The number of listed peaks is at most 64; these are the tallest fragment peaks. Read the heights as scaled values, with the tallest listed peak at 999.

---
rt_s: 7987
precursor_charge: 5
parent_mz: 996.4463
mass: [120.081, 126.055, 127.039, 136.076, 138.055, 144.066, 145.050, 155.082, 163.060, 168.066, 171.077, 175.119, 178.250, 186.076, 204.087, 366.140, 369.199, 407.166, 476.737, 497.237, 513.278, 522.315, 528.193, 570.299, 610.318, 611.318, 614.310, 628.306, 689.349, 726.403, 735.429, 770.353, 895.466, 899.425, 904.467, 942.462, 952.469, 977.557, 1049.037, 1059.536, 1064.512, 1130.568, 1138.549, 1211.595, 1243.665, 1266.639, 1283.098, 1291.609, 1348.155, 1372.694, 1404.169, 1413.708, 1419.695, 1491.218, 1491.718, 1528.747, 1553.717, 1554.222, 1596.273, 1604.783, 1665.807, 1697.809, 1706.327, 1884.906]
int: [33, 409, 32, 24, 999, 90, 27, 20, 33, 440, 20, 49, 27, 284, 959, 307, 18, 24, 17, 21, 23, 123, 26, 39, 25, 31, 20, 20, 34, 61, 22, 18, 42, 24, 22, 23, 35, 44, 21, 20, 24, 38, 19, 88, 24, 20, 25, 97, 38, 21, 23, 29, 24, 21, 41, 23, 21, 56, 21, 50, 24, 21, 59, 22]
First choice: INGTQIC[Carbamidomethyl]PNDLVAFHDFSSDLENVPHLR with an N-glycan of about 1769 Da, composition not settled, taking the precursor as the M+1 isotope peak
Posterior probability: 0.90
Not ruled out: none found
Neutral mass: 4977.195 Da
Annotated peaks:
y1	175.119
y4	522.315
y6	735.429
y8	977.557
y11	1266.639
y12	1413.708
y13	1528.747
y14	1665.807
y16++	942.462
y21++	1211.595
y22++	1291.609
y23++	1348.155
y26++	1491.218
y22-NH3++	1283.098
b5-NH3	497.237
b6-NH3	610.318
b7-NH3	770.353
HexNAc fragment	138.055
HexNAc fragment	144.066
HexNAc-2H2O	168.066
HexNAc-H2O	186.076
HexNAc	204.087
HexHexNAc	366.140
Hex2HexNAc	528.193
Y0++	1604.783
Y1++	1706.327
immonium F	120.081
y26++ M+1	1491.718

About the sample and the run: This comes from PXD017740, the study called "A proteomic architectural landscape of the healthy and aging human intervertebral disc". Origin (species): Homo sapiens. Experimental condition: material: intervertebral disc; extract: 4M guanidine hydrochloride extract, tryptic peptides; fraction: high pH reversed-phase fraction 2. Proteolytic enzyme: trypsin. Peptides were fragmented with HCD and the spectra were recorded on Orbitrap Fusion Lumos.